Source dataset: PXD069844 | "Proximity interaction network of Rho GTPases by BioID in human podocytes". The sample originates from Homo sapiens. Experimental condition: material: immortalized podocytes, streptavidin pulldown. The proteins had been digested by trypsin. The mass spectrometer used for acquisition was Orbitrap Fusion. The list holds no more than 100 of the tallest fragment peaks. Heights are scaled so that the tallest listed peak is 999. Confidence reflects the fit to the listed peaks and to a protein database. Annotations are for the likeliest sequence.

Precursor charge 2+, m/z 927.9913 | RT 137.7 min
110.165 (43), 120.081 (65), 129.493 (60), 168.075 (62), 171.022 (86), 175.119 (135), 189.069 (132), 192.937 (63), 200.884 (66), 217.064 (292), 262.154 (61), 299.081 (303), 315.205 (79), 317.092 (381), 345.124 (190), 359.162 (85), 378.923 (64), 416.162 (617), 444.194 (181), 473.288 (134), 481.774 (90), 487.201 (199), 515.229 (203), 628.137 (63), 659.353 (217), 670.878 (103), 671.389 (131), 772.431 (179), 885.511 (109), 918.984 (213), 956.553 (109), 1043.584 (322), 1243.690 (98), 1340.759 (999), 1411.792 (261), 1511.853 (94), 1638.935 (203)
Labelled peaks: y1 at 175.119 | a2 at 189.069 | b2 at 217.064 | b3 at 345.124 | b4 at 444.194 | y5 at 473.288 | b5 at 515.229 | y7 at 659.353 | y14^2 at 670.878 | y8 at 772.431 | y9 at 885.511 | prec-H2O^2 at 918.984 | y10 at 956.553 | y11 at 1043.584 | y13 at 1243.690 | y14 at 1340.759 | y15 at 1411.792 | y17 at 1638.935
Ranking:
1. M(+15.99)S(-18.01)QVAPSLSALIGEAVGAR (90%)
PTMs: oxidation on M1 and dehydration on S2
Mass error: +0.6 ppm
Explained intensity: 61%
Backbone bonds with an ion: 12 of 18
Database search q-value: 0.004
Taxon: Homo sapiens